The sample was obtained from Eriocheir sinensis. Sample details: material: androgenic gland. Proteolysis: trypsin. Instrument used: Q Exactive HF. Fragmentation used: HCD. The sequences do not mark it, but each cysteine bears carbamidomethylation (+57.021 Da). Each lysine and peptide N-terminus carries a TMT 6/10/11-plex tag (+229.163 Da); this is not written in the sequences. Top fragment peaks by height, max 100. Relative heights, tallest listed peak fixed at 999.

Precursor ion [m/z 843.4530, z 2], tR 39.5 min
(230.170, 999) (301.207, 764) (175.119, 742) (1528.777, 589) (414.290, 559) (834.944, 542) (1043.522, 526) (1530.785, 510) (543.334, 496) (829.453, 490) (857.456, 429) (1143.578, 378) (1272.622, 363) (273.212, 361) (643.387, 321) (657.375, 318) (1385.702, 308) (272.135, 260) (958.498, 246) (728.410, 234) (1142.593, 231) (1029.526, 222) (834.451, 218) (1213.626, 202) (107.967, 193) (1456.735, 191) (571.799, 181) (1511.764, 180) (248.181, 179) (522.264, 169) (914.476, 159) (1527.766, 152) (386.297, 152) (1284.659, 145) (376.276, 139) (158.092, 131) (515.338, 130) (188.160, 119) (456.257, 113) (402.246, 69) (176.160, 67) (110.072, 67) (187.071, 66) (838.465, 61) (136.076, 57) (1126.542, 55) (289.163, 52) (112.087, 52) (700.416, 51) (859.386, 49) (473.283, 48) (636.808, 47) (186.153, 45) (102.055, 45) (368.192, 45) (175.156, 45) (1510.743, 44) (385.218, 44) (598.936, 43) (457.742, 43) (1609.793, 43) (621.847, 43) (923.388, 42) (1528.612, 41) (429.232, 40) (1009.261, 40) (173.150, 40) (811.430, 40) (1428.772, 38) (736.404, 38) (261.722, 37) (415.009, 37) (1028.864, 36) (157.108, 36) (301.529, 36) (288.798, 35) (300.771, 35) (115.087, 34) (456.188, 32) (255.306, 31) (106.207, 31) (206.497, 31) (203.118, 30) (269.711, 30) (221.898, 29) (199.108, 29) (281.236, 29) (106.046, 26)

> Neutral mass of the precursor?
The m/z less the proton mass (1.00728), all multiplied by 2, is 1684.891 Da.

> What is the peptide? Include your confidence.
ALQ(+0.98)NAEGEVAALNR
Est. probability: 99%

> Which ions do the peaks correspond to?
y1 (175.119), y2 (289.163), y3 (402.246), y4 (473.283), y6 (643.387), y8 (829.453), y9 (958.498), y10 (1029.526), y11 (1143.578), y12 (1272.622), y12(2+) (636.808), y13 (1385.702), b1 (301.207), b2 (414.290), b3 (543.334), b4 (657.375), b5 (728.410), b6 (857.456), b7 (914.476), b8 (1043.522), b9 (1142.593), b10 (1213.626), b11 (1284.659), y1-H2O (157.108), y1-NH3 (158.092), y2-NH3 (272.135), y3-NH3 (385.218), y4-NH3 (456.257), y8-H2O (811.430), y11-NH3 (1126.542), a1 (273.212), a2 (386.297), a3 (515.338), a5 (700.416), parent-H2O(2+) (834.451), parent-NH3(2+) (834.944), internal-EG (187.071), immonium E (102.055), immonium R-NH3 (112.087), intact tag (230.170)

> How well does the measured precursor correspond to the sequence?
By calculation the m/z is 843.4546, which means an error of -1.9 ppm.